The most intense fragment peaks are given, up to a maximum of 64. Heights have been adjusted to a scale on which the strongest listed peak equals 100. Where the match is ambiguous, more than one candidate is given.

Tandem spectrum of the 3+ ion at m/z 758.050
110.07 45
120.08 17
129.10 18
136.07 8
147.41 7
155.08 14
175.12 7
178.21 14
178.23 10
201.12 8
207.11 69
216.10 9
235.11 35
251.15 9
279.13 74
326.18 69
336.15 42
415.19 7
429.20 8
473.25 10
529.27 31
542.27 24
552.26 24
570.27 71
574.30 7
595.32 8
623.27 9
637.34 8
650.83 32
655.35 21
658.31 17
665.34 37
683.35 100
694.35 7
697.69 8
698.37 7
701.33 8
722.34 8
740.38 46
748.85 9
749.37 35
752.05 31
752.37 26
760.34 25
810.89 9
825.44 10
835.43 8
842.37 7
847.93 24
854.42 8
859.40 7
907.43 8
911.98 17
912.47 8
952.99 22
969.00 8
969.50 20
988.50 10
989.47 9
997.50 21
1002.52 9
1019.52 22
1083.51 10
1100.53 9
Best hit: SFSQKGSLISHQLVHTGEGPY (0.99)
Mods: none | Chemical formula: C101H154N28O32 | Cleavages seen: 11 of 20 | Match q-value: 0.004 | Precursor neutral mass: 2271.128 Da | Peptide ends: one end was not made by the enzyme
Assignments: 279.13 y2 | 207.11 a2 | 110.07 immonium H | 336.15 y3 | 235.11 b2 | 650.83 b12^2 | 752.05 precursor-18^3 | 752.37 precursor-17^3 | 847.93 y16^2 | 1019.52 y19^2 | 997.50 b19^2 | 911.98 y17^2 | 120.08 immonium F | 155.08 int(GP) | 1083.51 y10-17 | 988.50 b19-18^2 | 825.44 b15^2 | 216.10 int(SQ) | 810.89 y15-17^2 | 1100.53 y10 | 623.27 y6 | 969.00 b18^2 | 722.34 b7 | 835.43 b8 | 201.12 int(SL) | 136.07 immonium Y | 912.47 y17^2+i | 859.40 y8 | 698.37 b13-18^2 | 694.35 a7

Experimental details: The sample: run type: standard; material: synthetic tryptic peptide pool. Acquisition: HCD on Orbitrap Fusion ETD. Origin: chemical peptide synthesis.